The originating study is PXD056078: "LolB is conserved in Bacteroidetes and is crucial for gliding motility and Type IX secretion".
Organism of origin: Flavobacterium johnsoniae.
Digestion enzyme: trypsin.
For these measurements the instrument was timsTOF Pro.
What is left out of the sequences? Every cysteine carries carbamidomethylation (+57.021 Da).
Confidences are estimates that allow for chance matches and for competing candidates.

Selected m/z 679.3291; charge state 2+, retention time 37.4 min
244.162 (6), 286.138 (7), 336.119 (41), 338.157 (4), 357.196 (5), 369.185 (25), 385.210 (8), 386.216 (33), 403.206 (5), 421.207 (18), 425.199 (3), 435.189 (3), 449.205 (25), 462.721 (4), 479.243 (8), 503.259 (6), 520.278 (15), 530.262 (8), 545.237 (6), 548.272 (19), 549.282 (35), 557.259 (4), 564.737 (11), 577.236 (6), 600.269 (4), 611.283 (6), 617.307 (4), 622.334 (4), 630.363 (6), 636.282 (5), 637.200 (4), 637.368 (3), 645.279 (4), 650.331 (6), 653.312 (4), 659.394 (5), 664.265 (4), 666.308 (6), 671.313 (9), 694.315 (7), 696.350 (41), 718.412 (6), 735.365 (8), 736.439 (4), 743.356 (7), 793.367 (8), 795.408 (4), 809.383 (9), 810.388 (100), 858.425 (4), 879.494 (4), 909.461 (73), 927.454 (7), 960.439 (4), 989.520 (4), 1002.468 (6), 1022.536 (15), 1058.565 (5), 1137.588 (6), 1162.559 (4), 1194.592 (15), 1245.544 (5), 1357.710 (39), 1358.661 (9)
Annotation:
386.216: y(3) +PNR
549.282: y(4) +Y
696.350: y(5) +F
810.388: y(6) +N
909.461: y(7) +V
1022.536: y(8) +L
1137.588: y(9) +D
1194.592: y(10) +G
336.119: b(3) +YGD
449.205: b(4) +L
548.272: b(5) +V
809.383: b(7) +NF
369.185: y(3)-NH3
793.367: y(6)-NH3
503.259: y(8)-NH3++
530.262: b(5)-H2O
645.279: b(6)-NH3
421.207: a(4)
520.278: a(5)
286.138: internal GDL
385.210: internal GDLV
Suggested sequence: YGDLVNFYPNR, confident
Chemical formula: C63H88N16O18
Matched intensity: 66%
Backbone bonds with an ion: 8 of 10
Precursor neutral mass: 1356.644 Da